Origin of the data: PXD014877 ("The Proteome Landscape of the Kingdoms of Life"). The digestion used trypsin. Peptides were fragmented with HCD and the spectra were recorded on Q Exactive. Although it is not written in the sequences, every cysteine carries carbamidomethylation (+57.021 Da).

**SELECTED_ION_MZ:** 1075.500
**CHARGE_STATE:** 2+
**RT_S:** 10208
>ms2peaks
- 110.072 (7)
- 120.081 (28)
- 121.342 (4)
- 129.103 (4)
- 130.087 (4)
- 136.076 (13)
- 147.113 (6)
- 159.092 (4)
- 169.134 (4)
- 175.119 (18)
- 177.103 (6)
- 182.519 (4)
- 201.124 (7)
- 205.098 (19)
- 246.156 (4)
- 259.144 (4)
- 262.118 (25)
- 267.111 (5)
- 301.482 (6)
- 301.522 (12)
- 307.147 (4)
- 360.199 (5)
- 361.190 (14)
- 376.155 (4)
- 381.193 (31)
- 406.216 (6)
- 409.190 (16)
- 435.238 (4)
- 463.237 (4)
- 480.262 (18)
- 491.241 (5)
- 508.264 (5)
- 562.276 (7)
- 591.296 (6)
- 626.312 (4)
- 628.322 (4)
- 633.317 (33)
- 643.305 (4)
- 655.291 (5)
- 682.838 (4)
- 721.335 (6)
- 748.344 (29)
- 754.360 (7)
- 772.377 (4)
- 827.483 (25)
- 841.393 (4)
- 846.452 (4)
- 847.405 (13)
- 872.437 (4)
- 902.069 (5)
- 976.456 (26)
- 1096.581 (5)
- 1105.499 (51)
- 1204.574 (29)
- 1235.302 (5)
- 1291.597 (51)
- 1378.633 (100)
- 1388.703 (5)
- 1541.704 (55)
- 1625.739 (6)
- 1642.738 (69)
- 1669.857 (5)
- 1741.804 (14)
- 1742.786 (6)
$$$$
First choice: GFGFVTYSSVEEVDAAMNAR [99%]
Elemental formula: C94H140N24O32S
Explained intensity: 78%
Backbone bonds with an ion: 18 of 19
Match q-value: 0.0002
Marked peaks: 120.08 is F immonium, 136.08 is Y immonium, 175.12 is y1+, 177.10 is a2+, 201.12 is internal VT, 205.10 is b2+, 246.16 is y2+, 262.12 is b3+, 360.20 is y3+, 381.19 is a4+, 409.19 is b4+, 480.26 is a5+, 491.24 is y4+, 508.26 is b5+, 562.28 is y5+, 591.30 is b6-H2O+, 633.32 is y6+, 748.34 is y7+, 754.36 is b7-H2O+, 772.38 is b7+, 841.39 is b8-H2O+, 847.41 is y8+, 976.46 is y9+, 1105.50 is y10+, 1204.57 is y11+, 1291.60 is y12+, 1378.63 is y13+, 1541.70 is y14+, 1625.74 is y15-NH3+, 1642.74 is y15+, 1741.80 is y16+